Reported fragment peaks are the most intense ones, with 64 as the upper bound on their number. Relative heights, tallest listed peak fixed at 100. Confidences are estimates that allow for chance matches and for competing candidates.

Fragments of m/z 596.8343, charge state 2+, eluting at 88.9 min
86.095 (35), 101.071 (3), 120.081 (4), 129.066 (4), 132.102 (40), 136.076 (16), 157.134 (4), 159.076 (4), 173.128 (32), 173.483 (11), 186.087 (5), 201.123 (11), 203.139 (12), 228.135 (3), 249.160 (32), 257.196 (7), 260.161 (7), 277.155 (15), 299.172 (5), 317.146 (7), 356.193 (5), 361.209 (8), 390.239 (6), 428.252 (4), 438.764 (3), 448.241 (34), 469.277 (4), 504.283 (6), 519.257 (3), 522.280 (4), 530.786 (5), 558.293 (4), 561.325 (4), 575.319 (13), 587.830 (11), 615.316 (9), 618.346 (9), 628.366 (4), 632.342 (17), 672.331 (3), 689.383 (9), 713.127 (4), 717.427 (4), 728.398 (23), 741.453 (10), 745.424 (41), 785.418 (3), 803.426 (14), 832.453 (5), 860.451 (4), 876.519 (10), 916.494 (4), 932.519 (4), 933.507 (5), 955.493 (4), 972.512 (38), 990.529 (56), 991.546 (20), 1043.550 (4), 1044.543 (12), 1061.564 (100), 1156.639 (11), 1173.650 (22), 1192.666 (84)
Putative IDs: {"YILNAGLSTGAL": "99%"}
Modified residues: none; Chemical formula: C54H89N13O17; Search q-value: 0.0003; From protein: Cadherin-11 (CDH11, P55287); Protein positions: 609-620; Organism: Homo sapiens; Measured neutral mass: 1191.654 Da; Order not shown by the fragments: Y1-I2
Explained peaks:
132.10: y1
203.14: y2
260.16: y3
361.21: y4
448.24: y5
561.33: y6
618.35: y7
689.38: y8
803.43: y9
277.16: b2
390.24: b3
504.28: b4
575.32: b5
632.34: b6
745.42: b7
832.45: b8
933.51: b9
990.53: b10
1061.56: b11
785.42: y9-18
558.29: b5-17
615.32: b6-17
728.40: b7-17
972.51: b10-18
1043.55: b11-18
1044.54: b11-17
249.16: a2
717.43: a7
587.83: p-18^2+
1192.67: p
101.07: internal AG-28
129.07: internal AG
159.08: internal TG
173.13: internal LS-28
186.09: internal NA
201.12: internal LS
228.14: internal LN
299.17: internal LNA
317.15: internal STGA
356.19: internal LNAG
86.10: imm(L/I)
136.08: imm(Y)

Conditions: Species: Homo sapiens. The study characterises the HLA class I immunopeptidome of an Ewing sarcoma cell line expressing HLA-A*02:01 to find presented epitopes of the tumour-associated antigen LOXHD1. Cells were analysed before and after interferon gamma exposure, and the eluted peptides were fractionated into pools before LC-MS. Sample conditions: run type: fraction series; strain: SK-N-MC expressing HLA-A*02:01; material: cells; health: Ewing sarcoma; treatment: untreated; extract: HLA class I peptides (bb7.2 immunoprecipitation); fraction: 7. The spectra come from peptides that were not subjected to protease digestion. Recorded on Orbitrap Fusion.